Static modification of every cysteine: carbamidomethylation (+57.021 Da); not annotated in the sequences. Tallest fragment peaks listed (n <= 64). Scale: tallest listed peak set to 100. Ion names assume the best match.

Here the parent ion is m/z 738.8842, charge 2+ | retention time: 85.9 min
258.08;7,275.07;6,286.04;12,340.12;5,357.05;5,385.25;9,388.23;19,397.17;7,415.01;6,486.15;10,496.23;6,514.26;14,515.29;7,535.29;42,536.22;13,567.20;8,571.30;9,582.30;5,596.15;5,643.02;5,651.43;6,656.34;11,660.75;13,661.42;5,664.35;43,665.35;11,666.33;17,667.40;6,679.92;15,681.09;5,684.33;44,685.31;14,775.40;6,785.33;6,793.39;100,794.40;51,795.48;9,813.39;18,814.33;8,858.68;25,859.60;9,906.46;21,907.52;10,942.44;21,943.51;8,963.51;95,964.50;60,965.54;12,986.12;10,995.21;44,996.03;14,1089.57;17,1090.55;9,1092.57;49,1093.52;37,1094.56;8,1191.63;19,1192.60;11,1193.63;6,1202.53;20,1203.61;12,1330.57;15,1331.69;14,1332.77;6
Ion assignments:
275.07 y2
388.23 y3
535.29 y4
664.35 y5
793.39 y6
397.17 y6(2+)
906.46 y7
963.51 y8
1092.57 y9
1191.63 y10
660.75 y11(2+)
286.04 b3
385.25 b4
514.26 b5
571.30 b6
684.33 b7
813.39 b8
942.44 b9
1089.57 b10
1202.53 b11
1330.57 b12
775.40 y6-18
496.23 b5-18
666.33 b7-18
486.15 a5
656.34 a7
785.33 a8
515.29 b5 isotope
536.22 y4 isotope
665.35 y5 isotope
667.40 b7-18 isotope
685.31 b7 isotope
794.40 y6 isotope
814.33 b8 isotope
907.52 y7 isotope
943.51 b9 isotope
964.50 y8 isotope
1090.55 b10 isotope
1093.52 y9 isotope
1192.60 y10 isotope
1203.61 b11 isotope
1331.69 b12 isotope
Hits:
1. GVEVEGIEEFIQK (0.99)
Elemental formula: C66H105N15O23
Precursor error: +2.1 ppm
Explained intensity: 81%
Cleavages seen: 11 of 12
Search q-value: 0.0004
Protein: Large ribosomal subunit protein uL11 (rplK, Q600J6)
Protein positions: 133-145
Precursor neutral mass: 1475.754 Da
Cleavage: one end was not made by the enzyme
Order not fixed by the main ion series: G1-V2

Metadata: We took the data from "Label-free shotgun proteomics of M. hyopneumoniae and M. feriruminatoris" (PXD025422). The study's record names Mesomycoplasma hyopneumoniae 232 and Mycoplasma feriruminatoris. Whole-proteome label-free shotgun comparison of a slow-growing mycoplasma (M. hyopneumoniae) and a fast-growing one (M. feriruminatoris) to study proteome features linked to growth rate. Cells of each species were grown in their own medium, lysed with urea or SDS buffer, with two biological replicates per condition and species. Sample conditions: strain: 232; material: cells; medium: Hayflick medium without glucose with 0.5% sodium pyruvate; time: 48 h growth. The protease here was trypsin. Fragment spectra were generated by CID and measured on LTQ Orbitrap Velos. Fragments were measured at unit resolution, so match them within 0.5 m/z.